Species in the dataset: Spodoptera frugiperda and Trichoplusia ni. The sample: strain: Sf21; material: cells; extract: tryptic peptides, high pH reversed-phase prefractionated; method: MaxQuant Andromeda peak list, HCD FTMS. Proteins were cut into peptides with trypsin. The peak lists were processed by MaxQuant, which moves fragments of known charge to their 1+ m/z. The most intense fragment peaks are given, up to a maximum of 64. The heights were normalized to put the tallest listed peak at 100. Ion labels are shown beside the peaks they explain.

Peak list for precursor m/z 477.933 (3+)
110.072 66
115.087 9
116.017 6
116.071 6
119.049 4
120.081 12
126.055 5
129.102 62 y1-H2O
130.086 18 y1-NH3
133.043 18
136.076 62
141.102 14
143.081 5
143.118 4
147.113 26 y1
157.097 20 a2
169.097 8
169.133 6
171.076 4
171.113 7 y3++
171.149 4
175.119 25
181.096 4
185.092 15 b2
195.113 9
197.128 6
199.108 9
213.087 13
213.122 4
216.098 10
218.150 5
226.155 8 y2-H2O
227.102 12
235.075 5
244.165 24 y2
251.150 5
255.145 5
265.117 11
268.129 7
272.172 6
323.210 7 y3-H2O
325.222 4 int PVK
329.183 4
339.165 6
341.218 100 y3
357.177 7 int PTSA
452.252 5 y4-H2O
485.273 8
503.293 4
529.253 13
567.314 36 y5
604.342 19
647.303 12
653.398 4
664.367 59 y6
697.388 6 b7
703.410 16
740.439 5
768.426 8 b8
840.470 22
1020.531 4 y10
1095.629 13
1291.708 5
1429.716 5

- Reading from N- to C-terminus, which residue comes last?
  K, that is, lysine.

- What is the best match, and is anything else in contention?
  SPVKPTSAPPEPPK (very strong)

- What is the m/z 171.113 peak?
  At m/z 171.113: y3++, corresponding to the last 3 residues (PPK), charge 2+.

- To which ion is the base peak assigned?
  The annotation at m/z 341.218 is y3, which stands for the last 3 residues (PPK), charge 1+.

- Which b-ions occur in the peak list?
  b2, b7 and b8.

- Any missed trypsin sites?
  Missed sites: 0.